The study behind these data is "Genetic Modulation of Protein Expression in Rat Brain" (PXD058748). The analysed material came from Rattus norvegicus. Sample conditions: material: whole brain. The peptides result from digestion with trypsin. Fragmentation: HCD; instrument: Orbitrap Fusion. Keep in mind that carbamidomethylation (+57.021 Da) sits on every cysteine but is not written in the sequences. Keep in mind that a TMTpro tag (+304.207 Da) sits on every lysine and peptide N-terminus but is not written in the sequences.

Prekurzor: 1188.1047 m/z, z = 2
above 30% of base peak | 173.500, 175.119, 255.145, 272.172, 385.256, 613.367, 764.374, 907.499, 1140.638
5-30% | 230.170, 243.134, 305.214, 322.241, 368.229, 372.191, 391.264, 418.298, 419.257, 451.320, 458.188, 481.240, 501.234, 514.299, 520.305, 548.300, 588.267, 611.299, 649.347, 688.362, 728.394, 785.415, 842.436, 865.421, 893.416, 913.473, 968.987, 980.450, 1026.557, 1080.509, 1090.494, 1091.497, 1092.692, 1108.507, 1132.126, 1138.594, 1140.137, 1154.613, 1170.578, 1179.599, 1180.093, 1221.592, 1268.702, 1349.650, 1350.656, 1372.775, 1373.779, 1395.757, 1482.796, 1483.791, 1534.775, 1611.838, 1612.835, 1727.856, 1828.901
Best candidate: NETDESQIQLAGGDVELPR
Conf.: 99%
Elemental formula: C93[13C]7H164N26[15N]2O38
Precursor mass error: +0.5 ppm
Bond coverage: 18 of 18
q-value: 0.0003
Protein match: Complexin 3 (Cplx3, D4ABY0)
Residues: 85-103
Order not fixed by the main ion series: none
Assignments: 613.367 -> y5, 272.172 -> y2, 385.256 -> y3, 764.374 -> b4, 255.145 -> y2-NH3, 175.119 -> y1, 419.257 -> b1, 548.300 -> b2, 1180.093 -> parent-NH3 2+ iso1, 913.473 -> y9, 842.436 -> y8, 893.416 -> b5, 305.214 -> whole tag, 1108.507 -> b7, 1026.557 -> y10, 1179.599 -> parent-NH3 2+, 1154.613 -> y11, 1221.592 -> b8, 520.305 -> a2, 980.450 -> b6, 368.229 -> y3-NH3, 1483.791 -> y14 iso1, 649.347 -> b3, 1611.838 -> y15, 1350.656 -> b9 iso1, 1349.650 -> b9, 1080.509 -> a7, 514.299 -> y4, 1395.757 -> y13, 1482.796 -> y14, 243.134 -> internal-EL, 785.415 -> y7, 865.421 -> a5, 391.264 -> a1, 1091.497 -> b7-H2O iso1, 1090.494 -> b7-H2O, 728.394 -> y6